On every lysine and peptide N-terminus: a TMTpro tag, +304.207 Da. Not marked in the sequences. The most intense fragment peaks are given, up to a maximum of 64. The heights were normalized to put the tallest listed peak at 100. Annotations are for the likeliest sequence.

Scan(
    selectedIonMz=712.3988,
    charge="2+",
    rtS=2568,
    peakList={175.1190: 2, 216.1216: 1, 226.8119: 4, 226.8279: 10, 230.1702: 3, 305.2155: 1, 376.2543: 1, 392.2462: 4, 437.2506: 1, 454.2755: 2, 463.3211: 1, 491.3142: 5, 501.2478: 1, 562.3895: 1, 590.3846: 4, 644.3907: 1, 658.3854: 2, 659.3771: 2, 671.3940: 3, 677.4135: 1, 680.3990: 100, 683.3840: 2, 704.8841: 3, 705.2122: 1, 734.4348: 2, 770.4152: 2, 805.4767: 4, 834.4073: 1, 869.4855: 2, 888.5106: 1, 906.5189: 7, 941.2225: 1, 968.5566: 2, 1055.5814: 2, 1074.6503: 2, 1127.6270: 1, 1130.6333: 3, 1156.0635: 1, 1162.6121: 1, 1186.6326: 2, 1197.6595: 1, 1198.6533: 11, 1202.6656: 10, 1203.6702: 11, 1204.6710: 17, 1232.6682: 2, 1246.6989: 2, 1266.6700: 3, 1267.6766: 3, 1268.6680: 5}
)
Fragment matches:
| m/z | ion |
|---|---|
| 175.1190 | y1 |
| 305.2155 | intact tag |
| 392.2462 | b1 |
| 454.2755 | y4-CH4SO |
| 463.3211 | a2 |
| 491.3142 | b2 |
| 501.2478 | y4-NH3 |
| 562.3895 | a3 |
| 590.3846 | b3 |
| 677.4135 | b4 |
| 680.3990 | p-CH4SO(2+) |
| 683.3840 | y7-CH4SO |
| 734.4348 | b5 |
| 770.4152 | y8-CH4SO |
| 805.4767 | b6 |
| 834.4073 | y8 |
| 869.4855 | y9-CH4SO |
| 888.5106 | b7-H2O |
| 906.5189 | b7 |
| 968.5566 | y10-CH4SO |
Matches:
- SVVSGATPVM[Oxidation]R 90%
Formula: C54[13C]7H107N15[15N]2O19S
Calculated monoisotopic mass: 1422.7825 Da
Error: +0.4 ppm
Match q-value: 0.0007

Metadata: Digestion was done with trypsin. Instrument used: Orbitrap Fusion Lumos.